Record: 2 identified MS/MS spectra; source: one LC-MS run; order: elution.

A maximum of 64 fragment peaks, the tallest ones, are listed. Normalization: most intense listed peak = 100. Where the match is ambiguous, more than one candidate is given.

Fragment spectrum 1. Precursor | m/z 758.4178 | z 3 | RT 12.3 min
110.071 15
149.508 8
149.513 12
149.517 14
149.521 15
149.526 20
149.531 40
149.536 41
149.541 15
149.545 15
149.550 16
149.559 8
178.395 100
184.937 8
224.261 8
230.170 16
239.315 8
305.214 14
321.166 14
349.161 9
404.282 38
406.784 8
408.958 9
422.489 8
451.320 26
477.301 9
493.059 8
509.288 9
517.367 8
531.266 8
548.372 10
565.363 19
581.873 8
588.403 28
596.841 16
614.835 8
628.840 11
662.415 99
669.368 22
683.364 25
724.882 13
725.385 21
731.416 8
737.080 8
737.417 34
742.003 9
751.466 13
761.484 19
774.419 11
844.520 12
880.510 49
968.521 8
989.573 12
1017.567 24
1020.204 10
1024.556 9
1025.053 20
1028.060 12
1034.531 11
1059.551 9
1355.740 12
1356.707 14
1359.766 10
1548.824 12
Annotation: y1 +K[TMTpro] (451.320); y2 +N (565.363); y3 +P (662.415); y4 +V (761.484); y9²⁺ (628.840); b1 +[TMTpro]-V (404.282); b2 +L (517.367); b3 +A (588.403); b4 +Y (751.466); b5 +E (880.510); b6 +H (1017.567); b6²⁺ (509.288); b9²⁺ +PGG (614.835); b10²⁺ +H (683.364); y5-CH4SO (844.520); y9-CH4SO²⁺ (596.841); a6 (989.573); prec-CH4SO³⁺ (737.080); int. HPGG (349.161); immonium H (110.071); whole tag (305.214)
Interpretation: [TMTpro]-VLAYEHPGGHM[Oxidation]VPNK[TMTpro] (near certain)
Formula: C90[13C]14H163N23[15N]4O27S
Theoretical neutral mass: 2272.2284 Da
Intensity explained: 41%
Backbone bonds with an ion: 12 of 14
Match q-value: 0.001
Order not shown by the fragments: P7-G9

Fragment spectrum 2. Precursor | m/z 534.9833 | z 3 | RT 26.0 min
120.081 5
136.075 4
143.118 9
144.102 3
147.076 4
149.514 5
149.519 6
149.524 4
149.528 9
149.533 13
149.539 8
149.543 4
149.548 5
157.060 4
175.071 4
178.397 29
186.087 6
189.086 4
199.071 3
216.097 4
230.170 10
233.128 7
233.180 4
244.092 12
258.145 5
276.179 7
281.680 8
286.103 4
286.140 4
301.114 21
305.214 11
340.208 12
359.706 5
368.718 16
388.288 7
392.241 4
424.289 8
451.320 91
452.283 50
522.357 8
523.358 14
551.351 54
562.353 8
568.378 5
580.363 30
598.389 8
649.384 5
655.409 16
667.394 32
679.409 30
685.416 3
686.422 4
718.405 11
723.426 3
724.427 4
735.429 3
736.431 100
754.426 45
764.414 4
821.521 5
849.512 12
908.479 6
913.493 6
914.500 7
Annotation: y1 +K[TMTpro] (451.320); y2 +E (580.363); y3 +S (667.394); y4 +S (754.426); b1 +[TMTpro]-F (452.283); b2 +V (551.351); b3 +Q (679.409); b4 +G (736.431); b5 +L (849.512); y2-H2O (562.353); y2-H2O²⁺ (281.680); y3-H2O (649.384); a1 (424.289); a2 (523.358); a5 (821.521); int. SS-CO (147.076); int. SS-H2O (157.060); int. SS (175.071); int. QG (186.087); int. GLS (258.145); immonium F (120.081); whole tag (305.214)
Interpretation: [TMTpro]-FVQGLSSEK[TMTpro] (near certain)
Formula: C60[13C]14H121N13[15N]4O21
Theoretical neutral mass: 1601.9274 Da
Intensity explained: 63%
Backbone bonds with an ion: 8 of 8
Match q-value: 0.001
Order not shown by the fragments: none

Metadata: The sample was taken from Saccharomyces cerevisiae. The study profiles proteome and phosphoproteome changes during S-phase progression and mitotic arrest in budding yeast. Triplicate cultures were synchronized in G1 with alpha factor and released into fresh medium (harvested at 30 and 40 min, early and late S-phase) or into nocodazole (harvested at 90 min, mitotic arrest). Samples were multiplexed with TMT isobaric tags. Sample conditions: strain: W303; material: cells; genotype: wild type; medium: YEPD (yeast extract, peptone, glucose); method: TMT isobaric labelling. Digested with trypsin. Fragmentation = HCD.